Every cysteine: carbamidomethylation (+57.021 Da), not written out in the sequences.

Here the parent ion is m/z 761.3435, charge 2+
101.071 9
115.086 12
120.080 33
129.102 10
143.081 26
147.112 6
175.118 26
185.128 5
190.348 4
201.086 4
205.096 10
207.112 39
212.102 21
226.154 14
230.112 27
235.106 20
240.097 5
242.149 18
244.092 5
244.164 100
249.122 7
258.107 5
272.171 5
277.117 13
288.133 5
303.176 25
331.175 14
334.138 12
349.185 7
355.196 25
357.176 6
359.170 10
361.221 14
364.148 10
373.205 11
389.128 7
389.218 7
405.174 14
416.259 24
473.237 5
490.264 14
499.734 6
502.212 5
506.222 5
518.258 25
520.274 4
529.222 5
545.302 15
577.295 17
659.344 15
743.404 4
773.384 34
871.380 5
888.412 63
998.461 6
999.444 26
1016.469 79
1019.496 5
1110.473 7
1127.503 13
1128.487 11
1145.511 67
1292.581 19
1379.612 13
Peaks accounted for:
101.071  imm Q
115.086  a2
120.080  imm F
143.081  b2
175.118  y1
207.112  SF-CO internal
212.102  b3-H2O
230.112  b3
235.106  SF internal
240.097  EQ-H2O internal
242.149  LQ internal
244.092  QD internal
249.122  FE-CO internal
258.107  EQ internal
277.117  FE internal
303.176  y2
357.176  NEL internal
359.170  b4-H2O
364.148  SFE internal
405.174  FEQ internal
416.259  y3
499.734  y8-H2O++
506.222  b5
545.302  y4
659.344  y5
773.384  y6
871.380  y7-NH3
888.412  y7
998.461  y8-H2O
999.444  y8-NH3
1016.469  y8
1127.503  y9-H2O
1128.487  y9-NH3
1145.511  y9
1292.581  y10
1379.612  y11
First choice: AASFEQDNNELQR
Conf.: almost certain
Also possible: none
Chemical formula: C62H96N20O25 | Calculated monoisotopic mass: 1520.6855 Da | Precursor mass error: -8.6 ppm | Cleavages seen: 11 of 12 | Peptide ends: one end was not made by the enzyme | Order not shown by the fragments: none

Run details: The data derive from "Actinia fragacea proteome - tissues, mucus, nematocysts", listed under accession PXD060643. Species of origin: Actinia fragacea. The sample: extract: SDT buffer protein extract, trypsin digest. Enzyme: trypsin. Acquisition: HCD on Q Exactive HF.